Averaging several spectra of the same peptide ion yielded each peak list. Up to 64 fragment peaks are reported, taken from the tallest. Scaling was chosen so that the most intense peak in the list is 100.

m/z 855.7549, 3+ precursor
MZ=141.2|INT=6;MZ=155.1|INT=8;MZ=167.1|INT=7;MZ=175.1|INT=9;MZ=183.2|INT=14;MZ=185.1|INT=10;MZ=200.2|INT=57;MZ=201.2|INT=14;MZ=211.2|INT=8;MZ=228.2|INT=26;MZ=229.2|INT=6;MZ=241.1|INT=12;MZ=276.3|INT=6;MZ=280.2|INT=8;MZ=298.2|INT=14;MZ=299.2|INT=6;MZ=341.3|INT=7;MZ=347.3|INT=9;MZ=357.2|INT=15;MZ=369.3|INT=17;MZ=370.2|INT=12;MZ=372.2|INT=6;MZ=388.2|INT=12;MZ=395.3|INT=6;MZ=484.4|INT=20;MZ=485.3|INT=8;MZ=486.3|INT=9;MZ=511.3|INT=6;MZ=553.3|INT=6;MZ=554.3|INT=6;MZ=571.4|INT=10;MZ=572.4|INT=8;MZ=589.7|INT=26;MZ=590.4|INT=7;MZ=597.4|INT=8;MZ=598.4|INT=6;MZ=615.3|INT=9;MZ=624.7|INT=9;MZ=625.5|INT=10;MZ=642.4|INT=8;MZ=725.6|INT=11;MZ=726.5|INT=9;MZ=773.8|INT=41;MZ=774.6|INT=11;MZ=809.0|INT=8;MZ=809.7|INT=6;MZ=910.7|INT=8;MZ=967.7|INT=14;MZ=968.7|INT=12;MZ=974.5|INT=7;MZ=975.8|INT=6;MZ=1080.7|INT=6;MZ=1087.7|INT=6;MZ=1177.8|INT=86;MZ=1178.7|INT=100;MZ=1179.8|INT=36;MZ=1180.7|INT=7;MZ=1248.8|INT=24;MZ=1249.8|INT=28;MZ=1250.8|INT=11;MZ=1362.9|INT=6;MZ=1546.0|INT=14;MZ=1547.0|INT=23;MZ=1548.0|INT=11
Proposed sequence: NIEEEMASDPSLAPILEQ[Deamidated]LHATR - secure
Calculated monoisotopic mass: 2564.2428 Da
Explained intensity: 51%
Bond coverage: 16 of 22
Order taken from the database: N1-I2, A7-D9, P14-E17
Marked peaks:
* 1178.7 = y10
* 200.2 = a2
* 773.8 = y14^2+
* 1179.8 = y10 isotope
* 1249.8 = y11
* 228.2 = b2
* 1547.0 = y14
* 484.4 = y4
* 357.2 = b3
* 1250.8 = y11 isotope
* 725.6 = y13^2+
* 1548.0 = y14 isotope
* 625.5 = y11^2+
* 615.3 = b5
* 486.3 = b4
* 175.1 = y1
* 726.5 = y6
* 347.3 = y3
* 211.2 = b2-NH3
* 910.7 = y17^2+
* 485.3 = y4 isotope
* 597.4 = y5
* 1362.9 = y12
* 276.3 = y2

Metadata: Organism(s): Zea mays. MS/MS fragmentation: HCD. Fragment masses are of low resolution, good to about 0.5 m/z.